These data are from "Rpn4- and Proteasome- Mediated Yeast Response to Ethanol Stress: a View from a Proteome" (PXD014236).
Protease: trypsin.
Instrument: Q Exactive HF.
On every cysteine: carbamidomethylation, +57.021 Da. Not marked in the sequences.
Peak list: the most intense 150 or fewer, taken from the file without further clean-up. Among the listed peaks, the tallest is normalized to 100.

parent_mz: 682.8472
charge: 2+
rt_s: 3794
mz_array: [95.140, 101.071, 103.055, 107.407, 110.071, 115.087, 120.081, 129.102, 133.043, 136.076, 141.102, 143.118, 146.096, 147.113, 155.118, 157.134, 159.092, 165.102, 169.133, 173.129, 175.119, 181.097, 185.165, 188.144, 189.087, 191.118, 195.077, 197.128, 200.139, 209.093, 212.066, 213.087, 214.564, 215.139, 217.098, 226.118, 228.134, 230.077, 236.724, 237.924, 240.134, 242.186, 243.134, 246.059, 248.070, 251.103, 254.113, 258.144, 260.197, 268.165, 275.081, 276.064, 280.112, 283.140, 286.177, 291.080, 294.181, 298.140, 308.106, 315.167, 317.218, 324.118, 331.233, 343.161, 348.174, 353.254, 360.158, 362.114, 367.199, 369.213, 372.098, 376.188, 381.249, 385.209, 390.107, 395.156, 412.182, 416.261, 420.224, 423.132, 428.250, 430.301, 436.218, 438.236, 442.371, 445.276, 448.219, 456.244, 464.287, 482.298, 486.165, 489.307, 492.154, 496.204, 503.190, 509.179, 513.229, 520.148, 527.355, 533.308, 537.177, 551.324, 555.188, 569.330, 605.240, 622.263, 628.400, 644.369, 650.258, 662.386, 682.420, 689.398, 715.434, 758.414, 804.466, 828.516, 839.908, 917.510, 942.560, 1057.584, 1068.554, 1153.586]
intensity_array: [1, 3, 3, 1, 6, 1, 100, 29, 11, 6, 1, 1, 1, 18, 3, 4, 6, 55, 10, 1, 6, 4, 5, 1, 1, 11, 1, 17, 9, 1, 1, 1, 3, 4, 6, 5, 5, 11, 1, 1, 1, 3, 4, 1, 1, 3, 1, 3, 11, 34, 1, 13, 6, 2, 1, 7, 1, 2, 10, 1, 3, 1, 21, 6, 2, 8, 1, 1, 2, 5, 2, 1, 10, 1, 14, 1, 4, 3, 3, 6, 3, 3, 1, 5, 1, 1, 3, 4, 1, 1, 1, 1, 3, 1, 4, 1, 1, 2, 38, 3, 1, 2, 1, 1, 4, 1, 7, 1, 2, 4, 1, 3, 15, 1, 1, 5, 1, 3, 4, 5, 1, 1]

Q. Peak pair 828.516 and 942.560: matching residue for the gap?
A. Between the peaks lies a gap of 114.044, matching asparagine (N), for which the residue mass is 114.043.

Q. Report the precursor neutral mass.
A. Computed: 1363.680 Da. Method: (m/z − 1.00728) × 2.

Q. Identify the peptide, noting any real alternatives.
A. FCDNLSTPVALK (very high, 99%)

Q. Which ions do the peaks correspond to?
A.
ion	m/z
imm F	120.081
y5	527.355
int. PVA	268.165
y1-H2O	129.102
y3	331.233
y1	147.113
y7	715.434
int. CDN	390.107
y2	260.197
imm C(cam)	133.043
b2	308.106
int. PVAL	381.249
y6	628.400
int. DNL	343.161
b3	423.132
a2	280.112
y8	828.516
int. TPVA	369.213
y10	1057.584
int. CDNL	503.190
y9	942.560
y4	430.301
y2-H2O	242.186
b4-NH3	520.148
b5	650.258
int. STPV	385.209
a5	622.263
int. NLS	315.167
b4	537.177
a4	509.179

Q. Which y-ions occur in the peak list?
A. y1, y2, y3, y4, y5, y6, y7, y8, y9 and y10.